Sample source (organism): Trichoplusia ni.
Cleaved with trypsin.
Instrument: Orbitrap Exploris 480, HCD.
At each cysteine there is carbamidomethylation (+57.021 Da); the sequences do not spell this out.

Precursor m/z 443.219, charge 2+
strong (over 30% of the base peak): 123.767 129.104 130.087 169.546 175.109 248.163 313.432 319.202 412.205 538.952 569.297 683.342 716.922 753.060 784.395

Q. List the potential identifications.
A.
#1 TTNSYATK, probability 99%

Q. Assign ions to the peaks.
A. y2 248.163; y3 319.202; y5 569.297; y6 683.342; y7 784.395; y1-18 129.104; y1-17 130.087; a2 175.109

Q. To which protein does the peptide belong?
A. LOW QUALITY PROTEIN: baculoviral IAP repeat-containing protein 6-like (LOC113492500, A0A7E5VBV7), residues 3926 to 3933; the same sequence is also encoded elsewhere (other genes: 1).

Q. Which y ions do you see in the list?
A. y2, y3, y5, y6 and y7.

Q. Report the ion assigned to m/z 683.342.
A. Identity of m/z 683.342: y6 - the last 6 residues (NSYATK), charge 1+.